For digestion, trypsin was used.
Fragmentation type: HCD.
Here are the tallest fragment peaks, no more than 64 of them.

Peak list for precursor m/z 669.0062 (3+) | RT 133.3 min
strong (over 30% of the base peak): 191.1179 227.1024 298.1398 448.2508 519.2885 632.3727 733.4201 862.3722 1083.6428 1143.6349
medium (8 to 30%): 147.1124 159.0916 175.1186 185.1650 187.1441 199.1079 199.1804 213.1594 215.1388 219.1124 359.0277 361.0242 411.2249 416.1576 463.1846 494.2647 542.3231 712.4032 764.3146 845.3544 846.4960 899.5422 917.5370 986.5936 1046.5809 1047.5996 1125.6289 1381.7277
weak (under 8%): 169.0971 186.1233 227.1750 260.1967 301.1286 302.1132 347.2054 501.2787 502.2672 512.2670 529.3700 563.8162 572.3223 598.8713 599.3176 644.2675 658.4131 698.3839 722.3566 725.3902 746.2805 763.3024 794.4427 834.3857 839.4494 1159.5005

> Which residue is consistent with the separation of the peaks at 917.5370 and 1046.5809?
A gap of 129.0439 fits glutamate (E), residue mass 129.0426.

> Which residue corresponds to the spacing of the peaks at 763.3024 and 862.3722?
The match is valine (V): gap 99.0698, residue mass 99.0684.

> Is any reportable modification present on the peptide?
Nope.

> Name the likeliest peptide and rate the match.
  AFEDWNVPEALTIATTAR - high, 99%

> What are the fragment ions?
175.1186 [y1] | 347.2054 [y3] | 448.2508 [y4] | 519.2885 [y5] | 632.3727 [y6] | 733.4201 [y7] | 846.4960 [y8] | 917.5370 [y9] | 1046.5809 [y10] | 1143.6349 [y11] | 572.3223 [y11++] | 219.1124 [b2] | 463.1846 [b4] | 763.3024 [b6] | 862.3722 [b7] | 1159.5005 [b10] | 501.2787 [y5-H2O] | 1125.6289 [y11-H2O] | 746.2805 [b6-NH3] | 191.1179 [a2] | 187.1441 [internal-LT-CO] | 199.1079 [internal-PE-CO] | 215.1388 [internal-LT] | 227.1024 [internal-PE] | 298.1398 [internal-PEA] | 301.1286 [internal-WN] | 302.1132 [internal-DW] | 411.2249 [internal-PEAL] | 416.1576 [internal-DWN] | 512.2670 [internal-PEALT] | 159.0916 [imm(W)]
Likely co-fragmented peptide: ILGGGSNLVLPSQIEGLVLK (3+, m/z 669.73): 147.1124 [y1] | 227.1750 [b2] | 260.1967 [y2] | 529.3700 [y5] | 599.3176 [b7] | 658.4131 [y6] | 1083.6428 [y10]